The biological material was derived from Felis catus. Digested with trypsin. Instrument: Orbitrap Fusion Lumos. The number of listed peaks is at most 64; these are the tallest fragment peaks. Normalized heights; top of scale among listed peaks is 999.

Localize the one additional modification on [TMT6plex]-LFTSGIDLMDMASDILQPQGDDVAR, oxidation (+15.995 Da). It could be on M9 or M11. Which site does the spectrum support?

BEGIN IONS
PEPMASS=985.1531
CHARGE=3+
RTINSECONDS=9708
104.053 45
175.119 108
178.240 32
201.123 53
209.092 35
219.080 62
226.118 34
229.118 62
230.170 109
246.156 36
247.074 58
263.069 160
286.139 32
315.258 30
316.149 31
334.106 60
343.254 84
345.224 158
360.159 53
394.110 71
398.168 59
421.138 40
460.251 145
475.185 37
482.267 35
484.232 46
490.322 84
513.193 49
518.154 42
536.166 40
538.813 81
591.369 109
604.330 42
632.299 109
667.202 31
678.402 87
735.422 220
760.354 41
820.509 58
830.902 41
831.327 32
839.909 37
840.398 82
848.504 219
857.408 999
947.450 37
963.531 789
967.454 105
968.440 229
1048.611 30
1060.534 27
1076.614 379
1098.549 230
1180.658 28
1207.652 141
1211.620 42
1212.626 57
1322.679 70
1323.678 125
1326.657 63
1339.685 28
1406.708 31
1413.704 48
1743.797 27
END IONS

b9 at 1207.652 and b10 at 1322.679 can be explained by M11 but not by M9. The modified site is M11, giving [TMT6plex]-LFTSGIDLMDM[Oxidation]ASDILQPQGDDVAR.

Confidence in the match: very high, 99%
Ions assigned:
y1: 175.12
y2: 246.16
y3: 345.22
y4: 460.25
y6: 632.30
y7: 760.35
y8: 857.41
y10: 1098.55
y12: 1326.66
y13: 1413.70
b1: 343.25
b2: 490.32
b3: 591.37
b4: 678.40
b5: 735.42
b6: 848.50
b7: 963.53
b8: 1076.61
b9: 1207.65
b10: 1322.68
y9-H2O: 967.45
y9-NH3: 968.44
y9-H2O^2: 484.23
a1: 315.26
a6: 820.51
int ID-CO: 201.12
int M[Oxidation]A: 219.08
int QP: 226.12
int ID: 229.12
int MD: 247.07
int DM[Oxidation]: 263.07
int GID: 286.14
int SDI: 316.15
int DM[Oxidation]A: 334.11
int DLM: 360.16
int MDM[Oxidation]: 394.11
int PQGD: 398.17
int DM[Oxidation]AS: 421.14
int DLMD: 475.19
int PQGDD: 513.19
immonium M: 104.05
whole tag: 230.17